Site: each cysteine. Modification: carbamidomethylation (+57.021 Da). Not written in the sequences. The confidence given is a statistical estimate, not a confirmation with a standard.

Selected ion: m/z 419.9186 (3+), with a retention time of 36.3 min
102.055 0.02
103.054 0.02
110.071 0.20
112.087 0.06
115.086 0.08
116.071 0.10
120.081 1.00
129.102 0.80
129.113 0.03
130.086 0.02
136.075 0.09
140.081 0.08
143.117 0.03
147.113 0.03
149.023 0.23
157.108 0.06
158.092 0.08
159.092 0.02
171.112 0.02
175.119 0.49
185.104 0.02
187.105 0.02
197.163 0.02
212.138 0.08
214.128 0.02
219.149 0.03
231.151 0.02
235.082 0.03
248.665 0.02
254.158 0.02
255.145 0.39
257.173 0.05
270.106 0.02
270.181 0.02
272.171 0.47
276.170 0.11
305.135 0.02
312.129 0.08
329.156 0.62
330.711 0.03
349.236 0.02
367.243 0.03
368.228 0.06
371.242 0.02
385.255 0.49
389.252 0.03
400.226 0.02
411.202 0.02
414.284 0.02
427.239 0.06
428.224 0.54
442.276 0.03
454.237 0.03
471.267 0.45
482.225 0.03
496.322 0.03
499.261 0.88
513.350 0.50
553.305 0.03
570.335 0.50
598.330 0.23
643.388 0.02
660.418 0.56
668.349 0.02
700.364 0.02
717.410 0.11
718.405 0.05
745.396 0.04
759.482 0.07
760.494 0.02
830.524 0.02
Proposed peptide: RGDVAVFKLPR
Certainty: 99%
Next best: -
Molecular formula: C57H96N18O14 | Precursor error: -1.1 ppm | Share of listed intensity explained: 77% | Bond coverage: 9 of 10 | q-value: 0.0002
Fragment ions: y1 = 175.119, y2 = 272.171, y3 = 385.255, y4 = 513.350, y5 = 660.418, y5^2 = 330.711, y6 = 759.482, y7 = 830.524, b2 = 214.128, b3 = 329.156, b4 = 428.224, b5 = 499.261, b6 = 598.330, b7 = 745.396, y1-H2O = 157.108, y1-NH3 = 158.092, y2-H2O = 254.158, y2-NH3 = 255.145, y3-H2O = 367.243, y3-NH3 = 368.228, y4-NH3 = 496.322, y4-NH3^2 = 248.665, y5-NH3 = 643.388, b3-NH3 = 312.129, b4-NH3 = 411.202, a1 = 129.113, a5 = 471.267, a6 = 570.335, int. VA-CO = 143.117, int. VA = 171.112, int. VAV = 270.181, int. FK = 276.170, int. FKL = 389.252, imm R-NH3 = 112.087, imm F = 120.081

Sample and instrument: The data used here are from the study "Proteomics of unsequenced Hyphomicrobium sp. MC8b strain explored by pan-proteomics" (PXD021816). The sample was prepared from Hyphomicrobium sp. MC8b. Differential label-free shotgun proteomics of the unsequenced dichloromethane-degrading bacterium Hyphomicrobium sp. MC8b grown with dichloromethane or methanol as sole carbon source (five biological replicates each in the study), searched against a pan-proteome database of 13 Hyphomicrobium genomes. The aim was to identify proteins needed for dichloromethane degradation, notably the DcmA dehalogenase. Sample conditions: strain: MC8b; material: cells; medium: mineral minimal medium; time: exponential phase; genome: PRJEB40967. Digestion enzyme: trypsin. Which instrument? Q Exactive HF.